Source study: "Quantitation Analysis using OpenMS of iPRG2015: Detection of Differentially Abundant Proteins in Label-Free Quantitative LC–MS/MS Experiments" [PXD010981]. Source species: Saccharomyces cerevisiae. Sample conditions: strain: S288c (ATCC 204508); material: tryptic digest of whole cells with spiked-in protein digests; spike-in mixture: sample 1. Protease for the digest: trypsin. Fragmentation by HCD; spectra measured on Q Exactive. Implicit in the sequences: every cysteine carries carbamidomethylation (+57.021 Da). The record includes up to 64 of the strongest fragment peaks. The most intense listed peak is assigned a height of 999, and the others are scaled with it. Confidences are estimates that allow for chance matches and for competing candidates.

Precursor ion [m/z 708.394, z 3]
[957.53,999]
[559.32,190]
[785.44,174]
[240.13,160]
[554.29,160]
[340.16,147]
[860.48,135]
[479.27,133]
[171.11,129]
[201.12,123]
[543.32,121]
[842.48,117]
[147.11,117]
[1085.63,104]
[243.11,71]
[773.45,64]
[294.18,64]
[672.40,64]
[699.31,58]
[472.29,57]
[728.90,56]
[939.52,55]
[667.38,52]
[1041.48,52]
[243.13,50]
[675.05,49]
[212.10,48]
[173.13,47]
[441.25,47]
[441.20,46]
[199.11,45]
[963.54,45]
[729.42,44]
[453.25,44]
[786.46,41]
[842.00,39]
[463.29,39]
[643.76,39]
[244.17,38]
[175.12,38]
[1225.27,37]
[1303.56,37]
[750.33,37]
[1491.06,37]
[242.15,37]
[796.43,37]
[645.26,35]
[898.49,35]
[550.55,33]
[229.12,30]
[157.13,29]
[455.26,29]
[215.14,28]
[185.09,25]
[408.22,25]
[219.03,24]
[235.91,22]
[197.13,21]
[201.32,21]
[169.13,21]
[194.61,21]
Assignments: 175.12 = y1 +R; 472.29 = y4 +PLS; 559.32 = y5 +S; 672.40 = y6 +L; 773.45 = y7 +T; 860.48 = y8 +S; 957.53 = y9 +P; 479.27 = y9²⁺; 1085.63 = y10 +K; 543.32 = y10²⁺; 728.90 = y13²⁺ +ELE; 785.44 = y14²⁺ +I; 842.00 = y15²⁺ +I; 199.11 = b2 +TP; 441.20 = b4 +NQ; 554.29 = b5 +I; 667.38 = b6 +I; 796.43 = b7 +E; 455.26 = y4-NH3; 842.48 = y8-H2O; 939.52 = y9-H2O; 171.11 = a2; 173.13 = LS-CO internal; 185.09 = PS internal; 197.13 = TL-H2O internal; 201.12 = LS internal; 212.10 = PN internal; 215.14 = TL internal; 242.15 = QI internal; 243.11 = NQ internal; 243.13 = IE internal; 340.16 = PNQ internal; 453.25 = PNQI internal
Ranked matches:
1. TPNQIIELEKPSTLSPLSR (prob. 99%)
Share of listed intensity explained: 74%
Bond coverage: 13 of 18
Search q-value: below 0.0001
Protein match: Protein STE5 (STE5, P32917)
Protein positions: 29-47
Species: Saccharomyces cerevisiae
Measured neutral mass: 2122.160 Da